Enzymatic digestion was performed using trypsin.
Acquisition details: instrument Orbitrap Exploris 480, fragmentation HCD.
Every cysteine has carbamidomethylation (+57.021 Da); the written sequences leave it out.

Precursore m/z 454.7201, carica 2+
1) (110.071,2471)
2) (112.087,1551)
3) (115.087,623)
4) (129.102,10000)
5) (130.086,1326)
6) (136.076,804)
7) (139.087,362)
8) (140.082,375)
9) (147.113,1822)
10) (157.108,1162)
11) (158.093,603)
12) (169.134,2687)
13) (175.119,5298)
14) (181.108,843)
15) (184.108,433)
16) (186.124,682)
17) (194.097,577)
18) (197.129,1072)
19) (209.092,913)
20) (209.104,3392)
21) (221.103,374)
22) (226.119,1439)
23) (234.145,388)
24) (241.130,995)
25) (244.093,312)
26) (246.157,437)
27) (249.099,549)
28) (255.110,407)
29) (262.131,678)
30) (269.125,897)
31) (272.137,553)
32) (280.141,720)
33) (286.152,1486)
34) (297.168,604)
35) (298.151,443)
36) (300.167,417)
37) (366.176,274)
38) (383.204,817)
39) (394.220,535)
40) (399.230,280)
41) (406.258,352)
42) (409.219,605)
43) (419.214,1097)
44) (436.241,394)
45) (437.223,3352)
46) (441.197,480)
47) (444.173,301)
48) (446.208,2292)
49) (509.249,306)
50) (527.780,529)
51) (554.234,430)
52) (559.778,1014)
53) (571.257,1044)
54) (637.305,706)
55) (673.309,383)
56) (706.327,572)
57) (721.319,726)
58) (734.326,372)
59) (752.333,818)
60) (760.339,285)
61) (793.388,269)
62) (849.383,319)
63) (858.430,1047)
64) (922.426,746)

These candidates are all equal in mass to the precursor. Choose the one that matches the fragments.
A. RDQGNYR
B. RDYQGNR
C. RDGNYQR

A
Match counts for b and y ions: 7 for A, 5 for B and 5 for C.

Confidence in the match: confident
Matched peaks: 175.119 = y1; 446.208 = prec-NH3^2; 112.087 = imm R-NH3; 157.108 = y1-H2O; 571.257 = b5; 752.333 = y6; 136.076 = imm Y; 637.305 = y5; 158.093 = y1-NH3; 706.327 = a6; 272.137 = b2; 554.234 = b5-NH3; 255.110 = b2-NH3; 734.326 = b6; 509.249 = y4